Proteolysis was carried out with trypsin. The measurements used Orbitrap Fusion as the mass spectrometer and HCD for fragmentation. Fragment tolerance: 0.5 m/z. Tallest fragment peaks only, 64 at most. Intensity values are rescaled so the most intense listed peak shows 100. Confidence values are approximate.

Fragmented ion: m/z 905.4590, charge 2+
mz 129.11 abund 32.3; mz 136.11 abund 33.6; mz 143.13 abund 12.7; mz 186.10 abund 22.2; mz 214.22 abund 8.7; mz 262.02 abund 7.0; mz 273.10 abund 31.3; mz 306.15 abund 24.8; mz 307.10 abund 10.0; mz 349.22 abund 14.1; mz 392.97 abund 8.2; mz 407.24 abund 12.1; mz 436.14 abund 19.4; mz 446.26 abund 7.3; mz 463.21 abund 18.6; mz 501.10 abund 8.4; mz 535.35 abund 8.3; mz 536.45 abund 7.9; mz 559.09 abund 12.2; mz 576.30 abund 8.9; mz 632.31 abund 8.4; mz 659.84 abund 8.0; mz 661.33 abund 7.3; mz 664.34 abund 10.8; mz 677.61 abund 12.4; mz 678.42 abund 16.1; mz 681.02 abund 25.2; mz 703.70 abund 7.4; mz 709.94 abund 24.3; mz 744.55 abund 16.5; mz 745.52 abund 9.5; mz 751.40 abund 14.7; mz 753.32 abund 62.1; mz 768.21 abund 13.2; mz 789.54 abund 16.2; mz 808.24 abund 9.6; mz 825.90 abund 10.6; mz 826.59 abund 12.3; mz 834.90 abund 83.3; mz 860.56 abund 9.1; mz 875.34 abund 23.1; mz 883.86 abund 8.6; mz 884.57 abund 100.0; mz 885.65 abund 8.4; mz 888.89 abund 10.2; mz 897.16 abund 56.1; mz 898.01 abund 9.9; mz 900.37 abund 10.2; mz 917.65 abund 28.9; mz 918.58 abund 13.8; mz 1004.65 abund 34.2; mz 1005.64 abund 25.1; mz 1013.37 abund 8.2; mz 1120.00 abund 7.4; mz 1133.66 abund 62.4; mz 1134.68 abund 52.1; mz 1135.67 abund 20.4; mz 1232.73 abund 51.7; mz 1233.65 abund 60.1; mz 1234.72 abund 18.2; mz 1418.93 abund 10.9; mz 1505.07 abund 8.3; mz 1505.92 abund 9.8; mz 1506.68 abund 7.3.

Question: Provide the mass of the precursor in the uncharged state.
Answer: The neutral mass is 1808.903 Da, from (m/z − 1.00728) × 2.

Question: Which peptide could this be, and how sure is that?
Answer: [Carbamyl]-VYSGKVESGANVINSSR 0.85

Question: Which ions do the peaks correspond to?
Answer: 834.90 y16++; 1133.66 y11+; 753.32 y15++; 1134.68 y11+ isotope; 1232.73 y12+; 1004.65 y10+; 136.11 Y immonium; 917.65 y9+; 681.02 y13++; 1005.64 y10+ isotope; 306.15 b2+; 1135.67 b11+; 463.21 y4+; 1234.72 b12+; 789.54 y7+; 349.22 y3+; 918.58 y9+ isotope; 143.13 b1+; 677.61 b6+; 860.56 y8+; 576.30 y5+; 446.26 y4-NH3+

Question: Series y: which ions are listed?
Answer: y3, y4, y5, y7, y8, y9, y10, y11, y12, y13, y15 and y16.

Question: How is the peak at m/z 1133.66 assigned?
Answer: The peak at m/z 1133.66 is y11+: the last 11 residues (ESGANVINSSR), charge 1+.

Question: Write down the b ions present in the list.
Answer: b1, b2, b6, b11 and b12.